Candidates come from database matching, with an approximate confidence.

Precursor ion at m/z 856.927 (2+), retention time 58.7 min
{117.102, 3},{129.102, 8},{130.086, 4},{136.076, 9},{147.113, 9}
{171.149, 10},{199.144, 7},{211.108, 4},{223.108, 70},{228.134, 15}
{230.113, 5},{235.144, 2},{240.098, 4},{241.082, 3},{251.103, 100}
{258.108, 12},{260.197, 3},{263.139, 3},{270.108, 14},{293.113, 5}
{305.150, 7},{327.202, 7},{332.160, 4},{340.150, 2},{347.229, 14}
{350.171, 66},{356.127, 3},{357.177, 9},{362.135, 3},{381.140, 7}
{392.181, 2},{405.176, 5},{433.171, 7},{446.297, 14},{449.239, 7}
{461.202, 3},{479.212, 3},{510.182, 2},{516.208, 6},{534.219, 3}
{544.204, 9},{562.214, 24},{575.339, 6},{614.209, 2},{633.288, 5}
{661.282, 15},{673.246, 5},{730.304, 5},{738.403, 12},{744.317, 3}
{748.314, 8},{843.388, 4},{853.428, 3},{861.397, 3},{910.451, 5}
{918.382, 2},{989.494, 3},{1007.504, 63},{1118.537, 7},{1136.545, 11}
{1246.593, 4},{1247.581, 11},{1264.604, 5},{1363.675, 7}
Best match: SYVVQEPGDYEVSIK
Certainty: very strong, 99%
Modified residues: none
Molecular formula: C77H117N17O27
Monoisotopic mass: 1711.8305 Da
Cleavages seen: 13 of 14
Taxon: Homo sapiens
Neutral mass: 1711.839 Da
Stretches of unproven order: S1-Y2
Assigned peaks: y1-H2O at 129.102, y1-NH3 at 130.086, immonium Y at 136.076, y1 at 147.113, int. VV-CO at 171.149, int. VV at 199.144, a2 at 223.108, int. VQ at 228.134, int. QE-CO at 230.113, int. YV-CO at 235.144, int. QE-H2O at 240.098, b2 at 251.103, int. QE at 258.108, y2 at 260.197, int. YV at 263.139, int. PGD at 270.108, int. YE at 293.113, int. VVQ at 327.202, b3-H2O at 332.160, y3 at 347.229, b3 at 350.171, int. VQE at 357.177, int. YEV at 392.181, int. PGDY at 433.171, y4 at 446.297, b4 at 449.239, int. YEVS at 479.212, int. PGDYE at 562.214, y5 at 575.339, int. PGDYEV at 661.282, y6 at 738.403, b8-NH3 at 843.388, y7 at 853.428, y8 at 910.451, y9-H2O at 989.494, y9 at 1007.504, y10-H2O at 1118.537, y10 at 1136.545, y11-H2O at 1246.593, y11-NH3 at 1247.581, y11 at 1264.604, y12 at 1363.675

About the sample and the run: In terms of species, the sample is from Homo sapiens. Experimental condition: clinical group: histologically normal; time: adult; material: rectum; extract: basic reversed-phase peptide fractionation; method: basic reversed-phase fractionation, LTQ Orbitrap Elite; fraction: 23. The spectra were recorded with HCD fragmentation.